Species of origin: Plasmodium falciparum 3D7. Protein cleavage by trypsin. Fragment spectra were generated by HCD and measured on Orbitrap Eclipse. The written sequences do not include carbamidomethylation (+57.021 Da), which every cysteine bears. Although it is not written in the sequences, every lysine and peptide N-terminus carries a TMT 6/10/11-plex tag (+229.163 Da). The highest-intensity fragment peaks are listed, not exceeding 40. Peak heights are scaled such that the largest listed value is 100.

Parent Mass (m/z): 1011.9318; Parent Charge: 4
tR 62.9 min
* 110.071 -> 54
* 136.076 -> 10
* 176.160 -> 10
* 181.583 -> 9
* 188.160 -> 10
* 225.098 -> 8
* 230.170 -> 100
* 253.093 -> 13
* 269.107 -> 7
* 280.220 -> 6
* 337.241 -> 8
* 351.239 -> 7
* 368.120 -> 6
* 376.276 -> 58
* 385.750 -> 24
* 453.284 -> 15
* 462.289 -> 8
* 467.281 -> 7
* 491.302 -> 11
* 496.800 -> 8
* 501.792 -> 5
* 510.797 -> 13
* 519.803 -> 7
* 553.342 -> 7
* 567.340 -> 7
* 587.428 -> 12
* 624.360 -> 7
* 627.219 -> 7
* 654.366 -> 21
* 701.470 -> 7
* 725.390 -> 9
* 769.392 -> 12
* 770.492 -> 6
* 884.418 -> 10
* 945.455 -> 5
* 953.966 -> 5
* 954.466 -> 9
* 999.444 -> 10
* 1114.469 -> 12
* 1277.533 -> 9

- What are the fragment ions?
  - y_1 +K, 376.28
- y_2 +D, 491.30
- y_3 +Y, 654.37
- y_4 +D, 769.39
- y_5 +D, 884.42
- y_6 +D, 999.44
- y_7 +D, 1114.47
- y_8 +Y, 1277.53
- b_1 +K, 587.43
- b_2 +N, 701.47
- b_2++, 351.24
- b_3-H3PO4, 770.49
- b_3-H3PO4++, 385.75
- b_4-H3PO4++, 467.28
- b_5-H3PO4++, 510.80
- b_6-H3PO4++, 567.34
- b_7-H3PO4++, 624.36
- b_9-H3PO4++, 725.39
- b_13-H3PO4++, 953.97
- int(DH-CO), 225.10
- int(DH), 253.09
- int(HM), 269.11
- int(DDH), 368.12
- immonium H, 110.07
- immonium Y, 136.08
- cleaved tag, 230.17
- b_13-H3PO4++ isotope, 954.47

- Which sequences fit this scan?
  KNS[+79.9663]YSLNSDNNNDHMQDDHYDDDDYDK
Probability correct: 99%

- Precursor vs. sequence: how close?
  We calculate m/z 1011.9322, so the error is -0.4 ppm.

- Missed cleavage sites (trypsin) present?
  Number missed: 1, directly after K1.

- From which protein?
  AP complex subunit beta (PF3D7_0528100, Q8I3I6), residues 587 to 613.